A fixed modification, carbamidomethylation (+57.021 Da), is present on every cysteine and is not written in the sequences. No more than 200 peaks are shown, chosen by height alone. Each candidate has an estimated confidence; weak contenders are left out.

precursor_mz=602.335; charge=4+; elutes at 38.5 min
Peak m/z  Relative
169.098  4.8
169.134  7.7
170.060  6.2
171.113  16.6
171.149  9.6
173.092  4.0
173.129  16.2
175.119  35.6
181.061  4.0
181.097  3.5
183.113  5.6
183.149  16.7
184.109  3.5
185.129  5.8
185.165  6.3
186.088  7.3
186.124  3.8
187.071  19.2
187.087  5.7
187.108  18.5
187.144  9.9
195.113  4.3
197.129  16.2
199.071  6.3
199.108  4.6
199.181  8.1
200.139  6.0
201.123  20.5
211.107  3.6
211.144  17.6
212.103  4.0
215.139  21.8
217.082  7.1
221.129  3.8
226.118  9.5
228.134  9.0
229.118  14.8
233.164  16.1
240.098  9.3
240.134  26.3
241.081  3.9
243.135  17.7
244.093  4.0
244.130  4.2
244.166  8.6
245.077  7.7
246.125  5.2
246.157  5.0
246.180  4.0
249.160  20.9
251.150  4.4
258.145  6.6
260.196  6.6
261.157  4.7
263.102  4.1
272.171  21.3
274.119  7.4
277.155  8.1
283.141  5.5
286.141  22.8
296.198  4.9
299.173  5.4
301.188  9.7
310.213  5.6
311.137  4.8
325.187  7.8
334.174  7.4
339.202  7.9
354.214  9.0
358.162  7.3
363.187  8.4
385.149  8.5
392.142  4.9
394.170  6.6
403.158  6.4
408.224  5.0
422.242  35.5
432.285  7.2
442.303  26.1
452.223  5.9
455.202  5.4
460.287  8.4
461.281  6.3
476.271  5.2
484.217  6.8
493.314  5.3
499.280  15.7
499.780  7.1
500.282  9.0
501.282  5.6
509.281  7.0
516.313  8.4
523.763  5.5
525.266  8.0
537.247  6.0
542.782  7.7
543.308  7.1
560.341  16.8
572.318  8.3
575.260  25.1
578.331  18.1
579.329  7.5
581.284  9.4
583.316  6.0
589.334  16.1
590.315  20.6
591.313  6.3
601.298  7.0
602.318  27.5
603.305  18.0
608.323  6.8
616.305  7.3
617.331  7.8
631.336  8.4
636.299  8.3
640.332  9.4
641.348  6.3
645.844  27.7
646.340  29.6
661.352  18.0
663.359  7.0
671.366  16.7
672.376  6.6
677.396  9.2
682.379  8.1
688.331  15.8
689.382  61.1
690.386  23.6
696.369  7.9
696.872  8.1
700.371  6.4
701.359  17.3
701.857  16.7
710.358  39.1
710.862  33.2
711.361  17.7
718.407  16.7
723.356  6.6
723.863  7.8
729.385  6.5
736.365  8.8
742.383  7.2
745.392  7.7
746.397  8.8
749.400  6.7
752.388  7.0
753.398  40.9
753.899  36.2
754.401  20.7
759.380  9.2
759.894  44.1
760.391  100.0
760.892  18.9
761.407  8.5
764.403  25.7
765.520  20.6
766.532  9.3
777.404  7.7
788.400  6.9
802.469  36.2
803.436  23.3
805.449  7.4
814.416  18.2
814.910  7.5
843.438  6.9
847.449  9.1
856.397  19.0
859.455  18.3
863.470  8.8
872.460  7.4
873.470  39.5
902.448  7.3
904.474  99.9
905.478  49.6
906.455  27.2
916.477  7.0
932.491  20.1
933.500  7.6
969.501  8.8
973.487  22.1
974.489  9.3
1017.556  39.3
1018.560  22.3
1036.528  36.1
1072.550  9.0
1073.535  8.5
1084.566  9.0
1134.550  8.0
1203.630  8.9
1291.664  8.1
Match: LNKYNLNSHPPLNVLEQATIK (confidence 0.90)
Explained intensity: 13% | Bonds covered: 8 of 20 | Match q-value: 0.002 | Protein: E3 ubiquitin-protein ligase UBR5 (UBR5, O95071) | Organism: Homo sapiens | Precursor neutral mass: 2405.311 Da | Order not shown by the fragments: L1-N2, K3-H9, P10-N13, A18-T19, I20-K21
Interpreted peaks: 200.139: a2, 211.107: b2-NH3, 228.134: b2, 260.196: y2, 339.202: b3-NH3, 432.285: y4, 542.782: b9++, 560.341: y5, 616.305: b5-NH3, 671.366: y6-H2O, 672.376: y6-H2O isotope, 689.382: y6, 690.386: y6 isotope, 753.398: b13++, 753.899: b13++ isotope, 754.401: b13++ 2nd isotope, 802.469: y7, 843.438: b7-NH3, 1084.566: b9

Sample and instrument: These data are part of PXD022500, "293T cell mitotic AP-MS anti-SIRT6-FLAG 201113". The sample was obtained from Homo sapiens. Peptides were produced with trypsin as the protease. Acquisition: HCD on Q Exactive HF.